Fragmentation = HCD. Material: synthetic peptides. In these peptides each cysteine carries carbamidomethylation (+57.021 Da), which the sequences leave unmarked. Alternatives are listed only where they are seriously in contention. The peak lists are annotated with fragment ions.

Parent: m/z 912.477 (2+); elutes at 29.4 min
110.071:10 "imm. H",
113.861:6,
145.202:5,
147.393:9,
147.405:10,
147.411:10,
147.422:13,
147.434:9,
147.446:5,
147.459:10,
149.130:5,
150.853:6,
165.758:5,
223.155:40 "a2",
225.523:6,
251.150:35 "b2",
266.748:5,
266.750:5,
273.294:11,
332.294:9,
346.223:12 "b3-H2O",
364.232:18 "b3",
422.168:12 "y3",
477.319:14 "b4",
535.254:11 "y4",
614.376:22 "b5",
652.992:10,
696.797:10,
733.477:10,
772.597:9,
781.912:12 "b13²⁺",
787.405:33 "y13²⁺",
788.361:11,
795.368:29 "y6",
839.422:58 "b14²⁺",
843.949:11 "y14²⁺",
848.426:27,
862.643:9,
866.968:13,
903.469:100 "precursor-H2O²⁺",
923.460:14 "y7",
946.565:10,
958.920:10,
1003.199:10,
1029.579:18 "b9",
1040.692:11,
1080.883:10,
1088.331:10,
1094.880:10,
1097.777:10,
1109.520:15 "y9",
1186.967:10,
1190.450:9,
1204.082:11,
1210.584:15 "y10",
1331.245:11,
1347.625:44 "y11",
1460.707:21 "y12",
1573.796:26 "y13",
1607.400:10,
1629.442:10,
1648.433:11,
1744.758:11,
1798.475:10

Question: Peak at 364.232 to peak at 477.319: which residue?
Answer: The interval measures 113.087 and matches leucine or isoleucine (L/I), residue mass 113.084.

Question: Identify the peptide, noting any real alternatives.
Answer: HIIIHTGEKPYLCDK
P(correct): 99%
Not ruled out: none in contention

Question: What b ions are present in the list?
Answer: b2, b3, b4, b5, b9, b13 and b14.

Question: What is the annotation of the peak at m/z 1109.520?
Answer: The ion y9 accounts for m/z 1109.520: the last 9 residues (GEKPYLCDK), charge 1+.

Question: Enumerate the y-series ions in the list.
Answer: y3, y4, y6, y7, y9, y10, y11, y12, y13 and y14.